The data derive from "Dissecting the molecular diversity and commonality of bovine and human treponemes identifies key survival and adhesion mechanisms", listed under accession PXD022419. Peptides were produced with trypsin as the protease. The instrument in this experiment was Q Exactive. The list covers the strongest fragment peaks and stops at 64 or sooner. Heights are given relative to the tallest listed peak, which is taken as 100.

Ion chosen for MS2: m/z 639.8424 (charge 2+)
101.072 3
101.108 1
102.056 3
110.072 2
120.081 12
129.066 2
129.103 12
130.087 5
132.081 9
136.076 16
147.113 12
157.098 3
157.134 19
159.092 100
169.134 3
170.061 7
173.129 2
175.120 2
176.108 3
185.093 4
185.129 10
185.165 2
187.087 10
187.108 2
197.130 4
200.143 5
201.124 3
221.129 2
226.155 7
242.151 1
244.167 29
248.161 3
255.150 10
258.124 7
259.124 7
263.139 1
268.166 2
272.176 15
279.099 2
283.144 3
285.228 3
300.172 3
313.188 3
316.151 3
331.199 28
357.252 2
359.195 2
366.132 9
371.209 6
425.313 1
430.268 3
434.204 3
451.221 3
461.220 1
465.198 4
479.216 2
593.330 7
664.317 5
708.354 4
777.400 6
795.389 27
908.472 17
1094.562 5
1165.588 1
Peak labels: y1 = 147.113, y2 = 244.167, y3 = 331.199, y4 = 430.268, y5 = 593.330, y6 = 708.354, y7 = 795.389, y8 = 908.472, y9 = 1094.562, y10 = 1165.588, b2 = 185.129, b3 = 371.209, y1-H2O = 129.103, y1-NH3 = 130.087, y2-H2O = 226.155, y3-H2O = 313.188, a2 = 157.134, int. SP-CO = 157.098, int. LS-CO = 173.129, int. SP = 185.093, int. VS = 187.108, int. LS = 201.124, int. AW = 258.124, int. YV = 263.139, int. WL-CO = 272.176, int. DY = 279.099, int. WL = 300.172, int. LSD = 316.151, int. SDY = 366.132, int. SDYV = 465.198, int. LSDY = 479.216, Imm-K = 101.108, Imm-Y = 136.076, Imm-W = 159.092
Possible identities:
#1 LAWLSDYVSPK (99%)
Formula: C61H91N13O17
Monoisotopic mass: 1277.6656 Da
Mass error: +3.6 ppm
Observed mass: 1277.670 Da
Order taken from the database: none